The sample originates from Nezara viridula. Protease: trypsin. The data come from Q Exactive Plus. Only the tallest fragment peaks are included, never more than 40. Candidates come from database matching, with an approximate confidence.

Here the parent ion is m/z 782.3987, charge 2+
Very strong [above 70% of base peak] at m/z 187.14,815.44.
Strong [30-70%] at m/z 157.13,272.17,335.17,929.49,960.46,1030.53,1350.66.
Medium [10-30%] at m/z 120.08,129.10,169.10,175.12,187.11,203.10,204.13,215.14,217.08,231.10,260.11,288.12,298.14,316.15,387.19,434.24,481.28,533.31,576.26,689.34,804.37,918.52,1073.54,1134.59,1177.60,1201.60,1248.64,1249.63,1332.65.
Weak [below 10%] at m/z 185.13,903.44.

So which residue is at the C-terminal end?
Lysine (K).

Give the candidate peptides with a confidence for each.
VSEAFTNPGQVVMGK [0.99]

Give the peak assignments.
* 120.08 = imm(F)
* 129.10 = y1-18
* 169.10 = b2-18
* 187.11 = b2
* 204.13 = y2
* 217.08 = int. SE
* 288.12 = int. SEA
* 298.14 = b3-18
* 316.15 = b3
* 335.17 = y3
* 387.19 = b4
* 434.24 = y4
* 481.28 = int. PGQVV
* 533.31 = y5
* 689.34 = y13^2
* 815.44 = y8
* 929.49 = y9
* 1030.53 = y10
* 1177.60 = y11
* 1248.64 = y12

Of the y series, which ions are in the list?
y2, y3, y4, y5, y8, y9, y10, y11, y12 and y13.

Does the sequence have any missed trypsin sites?
No.

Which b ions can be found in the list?
b2, b3 and b4.